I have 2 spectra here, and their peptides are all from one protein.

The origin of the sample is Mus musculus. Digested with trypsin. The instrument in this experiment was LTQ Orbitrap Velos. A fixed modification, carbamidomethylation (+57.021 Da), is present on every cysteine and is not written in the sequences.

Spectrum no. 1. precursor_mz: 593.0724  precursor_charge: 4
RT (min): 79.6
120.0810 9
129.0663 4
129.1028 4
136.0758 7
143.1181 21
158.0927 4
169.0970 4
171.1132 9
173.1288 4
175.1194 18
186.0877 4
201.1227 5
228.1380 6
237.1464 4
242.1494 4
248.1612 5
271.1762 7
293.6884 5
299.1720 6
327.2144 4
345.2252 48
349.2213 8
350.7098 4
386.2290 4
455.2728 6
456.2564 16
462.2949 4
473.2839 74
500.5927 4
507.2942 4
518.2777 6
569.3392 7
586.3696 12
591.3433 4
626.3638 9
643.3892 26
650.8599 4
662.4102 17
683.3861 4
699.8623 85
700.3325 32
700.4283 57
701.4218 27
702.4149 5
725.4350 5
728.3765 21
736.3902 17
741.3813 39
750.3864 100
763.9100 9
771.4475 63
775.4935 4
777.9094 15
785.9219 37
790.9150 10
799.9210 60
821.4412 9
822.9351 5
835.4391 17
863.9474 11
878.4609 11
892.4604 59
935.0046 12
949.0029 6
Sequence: LGRLEGVCERLDTVAGGLQGLR
Estimated confidence: almost certain
Next best: nothing close
Interpreted peaks: 750.3864 b13++; 699.8623 b12++; 473.2839 y4+; 771.4475 y8+; 799.9210 b14++; 892.4604 b17++; 345.2252 y3+; 741.3813 b13-H2O++; 643.3892 y6+; 143.1181 a2+; 175.1194 y1+; 835.4391 b15++; 456.2564 y4-NH3+; 586.3696 y5+; 863.9474 b16++; 790.9150 b14-H2O++; 171.1132 b2+; 626.3638 b6+; 271.1762 y2-NH3+; 569.3392 b5+; 299.1720 internal GLQ; 455.2728 y4-H2O+; 949.0029 b18++; 822.9351 y15++; 293.6884 y5++; 725.4350 b7+; 201.1227 internal TV; 129.0663 internal AG; 186.0877 internal QG; 683.3861 y7-NH3+; 327.2144 b3+; 350.7098 y7++; 386.2290 y8++; 242.1494 internal LQ; 500.5927 b13+++; 173.1288 internal TV-CO; 237.1464 y4++; 158.0927 y1-NH3+

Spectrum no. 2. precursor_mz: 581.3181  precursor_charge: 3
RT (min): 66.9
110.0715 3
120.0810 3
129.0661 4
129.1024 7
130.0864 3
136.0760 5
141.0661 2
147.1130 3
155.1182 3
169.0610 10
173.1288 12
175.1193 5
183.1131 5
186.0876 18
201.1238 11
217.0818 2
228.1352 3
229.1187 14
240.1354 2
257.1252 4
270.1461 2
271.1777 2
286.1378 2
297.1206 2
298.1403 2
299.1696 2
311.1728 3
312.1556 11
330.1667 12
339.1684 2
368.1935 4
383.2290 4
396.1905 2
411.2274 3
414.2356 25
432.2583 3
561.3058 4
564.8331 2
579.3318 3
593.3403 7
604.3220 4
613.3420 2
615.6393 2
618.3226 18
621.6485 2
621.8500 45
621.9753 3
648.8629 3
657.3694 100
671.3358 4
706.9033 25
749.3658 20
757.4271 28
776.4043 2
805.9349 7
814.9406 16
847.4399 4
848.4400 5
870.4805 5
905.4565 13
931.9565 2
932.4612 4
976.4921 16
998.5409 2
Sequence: LDTVAGGLQGLREGLSR
Estimated confidence: highly likely
Next best: nothing close
Interpreted peaks: 657.3694 y13++; 621.8500 y12++; 757.4271 y15++; 706.9033 y14++; 186.0876 internal QG; 814.9406 y16++; 229.1187 b2+; 330.1667 b3+; 312.1556 b3-H2O+; 201.1238 a2+; 593.3403 y11++; 805.9349 y16-H2O++; 175.1193 y1+; 870.4805 y8-NH3+; 129.0661 internal AG; 561.3058 y5+; 432.2583 y4+; 228.1352 internal VAG; 411.2274 b4-H2O+; 998.5409 y9-NH3+; 613.3420 y12-NH3++; 564.8331 y10++; 217.0818 internal DT; 299.1696 internal GLQ

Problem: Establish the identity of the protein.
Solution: EMILIN-1 (Emilin1, Q99K41).

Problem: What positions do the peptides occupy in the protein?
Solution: LGRLEGVCERLDTVAGGLQGLR (728-749), LDTVAGGLQGLREGLSR (738-754).

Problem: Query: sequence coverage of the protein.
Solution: Residue count: 27 covered of 1017 total (3%).